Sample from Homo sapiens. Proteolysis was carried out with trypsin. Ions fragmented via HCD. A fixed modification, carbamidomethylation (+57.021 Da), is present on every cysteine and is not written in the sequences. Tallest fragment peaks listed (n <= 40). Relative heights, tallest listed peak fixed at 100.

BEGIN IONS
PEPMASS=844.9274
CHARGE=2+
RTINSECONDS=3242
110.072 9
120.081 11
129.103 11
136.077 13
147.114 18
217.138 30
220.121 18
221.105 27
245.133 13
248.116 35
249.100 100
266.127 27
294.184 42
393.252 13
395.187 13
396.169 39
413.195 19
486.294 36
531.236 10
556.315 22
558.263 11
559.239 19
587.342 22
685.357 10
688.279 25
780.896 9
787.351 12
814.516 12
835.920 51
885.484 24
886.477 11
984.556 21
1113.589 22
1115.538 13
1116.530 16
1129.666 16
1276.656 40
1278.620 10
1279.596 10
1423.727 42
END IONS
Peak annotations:
147.114,y(1)
294.184,y(2)
393.252,y(3)
556.315,y(4)
685.357,y(5)
885.484,y(7)
984.556,y(8)
1113.589,y(9)
1276.656,y(10)
1423.727,y(11)
780.896,y(12)^2
266.127,b(2)
413.195,b(3)
129.103,y(1)-H2O
248.116,b(2)-H2O
249.100,b(2)-NH3
395.187,b(3)-H2O
396.169,b(3)-NH3
559.239,b(4)-NH3
688.279,b(5)-NH3
787.351,b(6)-NH3
558.263,b(9)-H2O^2
835.920,parent-H2O^2
110.072,imm(H)
120.081,imm(F)
136.077,imm(Y)
Ranked matches:
1. QHFYEVSLEYVFK (almost certain, 99%)
Elemental formula: C82H113N17O22 | Intensity explained: 73% | Backbone bonds with an ion: 11 of 12 | Protein: Rho GTPase-activating protein 26 (ARHGAP26, Q9UNA1) | Residues: 172-184 | Taxon: Homo sapiens | Stretches of unproven order: S7-L8